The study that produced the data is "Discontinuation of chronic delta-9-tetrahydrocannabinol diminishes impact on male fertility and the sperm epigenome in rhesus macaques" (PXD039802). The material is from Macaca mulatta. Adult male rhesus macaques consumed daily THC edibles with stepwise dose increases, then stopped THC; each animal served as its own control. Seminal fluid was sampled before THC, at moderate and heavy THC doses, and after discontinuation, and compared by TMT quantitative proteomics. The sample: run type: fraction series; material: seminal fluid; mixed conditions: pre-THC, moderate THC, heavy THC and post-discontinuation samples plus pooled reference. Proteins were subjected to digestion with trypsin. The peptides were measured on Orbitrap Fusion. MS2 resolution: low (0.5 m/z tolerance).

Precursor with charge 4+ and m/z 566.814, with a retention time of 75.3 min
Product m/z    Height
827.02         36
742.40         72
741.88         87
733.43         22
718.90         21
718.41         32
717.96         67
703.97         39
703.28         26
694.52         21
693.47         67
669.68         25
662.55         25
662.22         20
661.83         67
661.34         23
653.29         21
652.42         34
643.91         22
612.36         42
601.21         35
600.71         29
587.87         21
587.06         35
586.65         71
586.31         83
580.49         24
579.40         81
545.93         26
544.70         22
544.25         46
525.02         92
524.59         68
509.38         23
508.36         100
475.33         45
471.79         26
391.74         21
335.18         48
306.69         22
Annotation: [(508.36, "y2+"), (579.40, "y3+"), (693.47, "y4+"), (545.93, "y7++"), (741.88, "y10++"), (827.02, "y12++"), (475.33, "b2+"), (612.36, "b3+"), (306.69, "b3++"), (335.18, "b4++"), (391.74, "b5++"), (471.79, "b6++"), (661.34, "b9++"), (717.96, "b10++"), (586.65, "b13+++"), (509.38, "y2+ 13C"), (580.49, "y3+ 13C"), (694.52, "y4+ 13C")]
ID: (tmtpro)-GLHGIC(cam)MTFLHNAGK(tmtpro)
Est. probability: 0.99
Modifications: a TMTpro tag on the N-terminus, carbamidomethylation on C6 and a TMTpro tag on K15
Formula: C88[13C]14H164N24[15N]4O25S2
Theoretical neutral mass: 2263.2215 Da
Share of listed intensity explained: 49%
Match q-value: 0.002
Protein: Stanniocalcin-2 (STC2, F6WDI3)
Protein's organism: Macaca mulatta